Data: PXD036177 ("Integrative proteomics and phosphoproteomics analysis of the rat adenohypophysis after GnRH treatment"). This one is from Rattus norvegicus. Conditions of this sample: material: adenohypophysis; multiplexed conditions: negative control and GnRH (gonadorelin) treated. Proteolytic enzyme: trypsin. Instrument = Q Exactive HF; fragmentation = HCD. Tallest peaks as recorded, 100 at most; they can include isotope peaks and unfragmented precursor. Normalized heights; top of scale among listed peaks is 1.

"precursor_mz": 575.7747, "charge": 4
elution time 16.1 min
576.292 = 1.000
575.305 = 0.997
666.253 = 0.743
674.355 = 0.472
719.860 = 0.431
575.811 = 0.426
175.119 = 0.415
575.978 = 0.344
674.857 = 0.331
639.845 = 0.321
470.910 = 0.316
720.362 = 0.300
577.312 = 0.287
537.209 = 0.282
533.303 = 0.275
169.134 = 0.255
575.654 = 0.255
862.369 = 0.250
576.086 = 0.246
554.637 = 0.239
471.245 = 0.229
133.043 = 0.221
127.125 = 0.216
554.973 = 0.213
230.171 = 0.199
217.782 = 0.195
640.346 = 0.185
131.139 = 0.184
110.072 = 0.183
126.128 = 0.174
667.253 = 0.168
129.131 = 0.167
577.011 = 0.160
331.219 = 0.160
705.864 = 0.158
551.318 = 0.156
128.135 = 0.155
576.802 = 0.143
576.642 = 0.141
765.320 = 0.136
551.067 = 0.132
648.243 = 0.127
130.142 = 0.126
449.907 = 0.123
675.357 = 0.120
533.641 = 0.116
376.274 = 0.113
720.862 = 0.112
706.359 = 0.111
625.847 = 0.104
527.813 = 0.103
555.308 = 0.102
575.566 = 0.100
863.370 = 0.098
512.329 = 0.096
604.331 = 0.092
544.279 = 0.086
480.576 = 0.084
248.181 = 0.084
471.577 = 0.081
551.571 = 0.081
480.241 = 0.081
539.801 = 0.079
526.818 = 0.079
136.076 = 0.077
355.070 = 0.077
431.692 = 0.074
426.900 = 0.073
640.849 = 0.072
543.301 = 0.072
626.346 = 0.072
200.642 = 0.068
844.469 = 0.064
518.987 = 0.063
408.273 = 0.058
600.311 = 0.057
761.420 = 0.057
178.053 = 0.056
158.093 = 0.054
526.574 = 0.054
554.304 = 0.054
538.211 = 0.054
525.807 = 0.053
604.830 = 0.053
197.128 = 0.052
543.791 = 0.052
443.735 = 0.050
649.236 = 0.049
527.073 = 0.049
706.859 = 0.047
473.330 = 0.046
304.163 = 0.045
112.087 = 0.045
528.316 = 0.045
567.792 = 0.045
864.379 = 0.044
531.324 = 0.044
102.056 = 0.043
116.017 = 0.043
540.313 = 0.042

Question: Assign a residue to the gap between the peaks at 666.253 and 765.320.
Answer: For a gap of 99.067, the match is valine (V), with residue mass 99.068.

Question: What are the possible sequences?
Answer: [TMT6plex]-TPPHERPYAC[Carbamidomethyl]PVESC[Carbamidomethyl]DR 0.99

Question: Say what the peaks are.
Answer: 175.119 = y1; 537.209 = y4; 666.253 = y5; 765.320 = y6; 862.369 = y7; 431.692 = y7^2+; 331.219 = b1; 604.331 = b8^2+; 639.845 = b9^2+; 426.900 = b9^3+; 719.860 = b10^2+; 480.241 = b10^3+; 158.093 = y1-NH3; 648.243 = y5-H2O; 102.056 = E immonium; 110.072 = H immonium; 112.087 = R-NH3 immonium; 133.043 = C(cam) immonium; 136.076 = Y immonium; 230.171 = whole tag; 126.128 = reporter ion; 127.125 = reporter ion; 128.135 = reporter ion; 129.131 = reporter ion; 130.142 = reporter ion; 131.139 = reporter ion; 480.576 = b10^3+ isotope; 538.211 = y4 isotope; 604.830 = b8^2+ isotope; 640.346 = b9^2+ isotope; 640.849 = b9^2+ 2nd isotope; 667.253 = y5 isotope; 720.362 = b10^2+ isotope; 720.862 = b10^2+ 2nd isotope; 863.370 = y7 isotope; 864.379 = y7 2nd isotope

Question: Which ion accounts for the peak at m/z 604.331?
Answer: Identity of m/z 604.331: b8^2+ - the first 8 residues (TPPHERPY), charge 2+.

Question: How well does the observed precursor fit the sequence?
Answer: +0.9 ppm, based on a calculated m/z of 575.7742.

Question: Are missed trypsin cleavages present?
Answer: Count: 0.